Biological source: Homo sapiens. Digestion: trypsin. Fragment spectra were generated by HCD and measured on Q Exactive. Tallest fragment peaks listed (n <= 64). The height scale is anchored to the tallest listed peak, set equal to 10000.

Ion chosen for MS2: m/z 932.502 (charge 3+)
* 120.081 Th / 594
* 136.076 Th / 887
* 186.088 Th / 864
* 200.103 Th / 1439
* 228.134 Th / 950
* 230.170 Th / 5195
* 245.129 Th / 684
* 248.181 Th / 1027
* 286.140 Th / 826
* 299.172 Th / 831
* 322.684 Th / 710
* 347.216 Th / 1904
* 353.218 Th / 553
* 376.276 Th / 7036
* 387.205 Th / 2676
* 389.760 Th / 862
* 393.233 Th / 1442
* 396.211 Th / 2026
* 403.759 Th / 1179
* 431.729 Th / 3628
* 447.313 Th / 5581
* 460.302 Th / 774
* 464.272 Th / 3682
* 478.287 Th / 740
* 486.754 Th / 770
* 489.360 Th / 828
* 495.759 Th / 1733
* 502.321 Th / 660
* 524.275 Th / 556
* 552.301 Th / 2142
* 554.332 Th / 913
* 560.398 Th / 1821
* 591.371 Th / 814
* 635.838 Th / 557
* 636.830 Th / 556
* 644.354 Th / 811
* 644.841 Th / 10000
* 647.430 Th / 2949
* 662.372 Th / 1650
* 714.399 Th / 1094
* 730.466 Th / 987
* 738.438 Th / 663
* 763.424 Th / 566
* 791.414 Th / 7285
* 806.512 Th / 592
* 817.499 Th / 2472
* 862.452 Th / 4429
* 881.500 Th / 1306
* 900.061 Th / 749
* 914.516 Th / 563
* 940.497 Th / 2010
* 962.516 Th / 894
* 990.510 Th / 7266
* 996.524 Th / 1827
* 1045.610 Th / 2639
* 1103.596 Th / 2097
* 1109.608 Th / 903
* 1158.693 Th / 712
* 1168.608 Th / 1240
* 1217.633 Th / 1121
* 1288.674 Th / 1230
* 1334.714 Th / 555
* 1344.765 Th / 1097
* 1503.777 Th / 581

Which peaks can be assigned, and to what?
136.08 (Y immonium), 186.09 (NA internal), 200.10 (AQ internal), 228.13 (LN internal), 230.17 (intact tag), 286.14 (AVD internal), 299.17 (LNA internal), 376.28 (y1+), 393.23 (b1+), 447.31 (y2+), 464.27 (b2+), 560.40 (y3+), 647.43 (y4+), 662.37 (b4+), 730.47 (y5-CH4SO+), 763.42 (a5+), 791.41 (b5+), 817.50 (y6-CH4SO+), 862.45 (b6+), 881.50 (y6+), 962.52 (a7+), 990.51 (b7+), 996.52 (y7+), 1045.61 (y8-CH4SO+), 1103.60 (b8+), 1109.61 (y8+), 1158.69 (y9-CH4SO+), 1217.63 (b9+), 1288.67 (b10+), 1344.77 (y11-CH4SO+)

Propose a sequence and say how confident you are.
(+229.16)-YAPTEAQLNAVDALIDSM(+15.99)SLAK(+229.16)
Confidence: 0.99

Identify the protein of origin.
X-ray repair cross-complementing protein 5 (XRCC5, P13010), residues 444 to 465.

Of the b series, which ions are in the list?
b1, b2, b4, b5, b6, b7, b8, b9 and b10.

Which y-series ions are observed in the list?
y1, y2, y3, y4, y6, y7 and y8.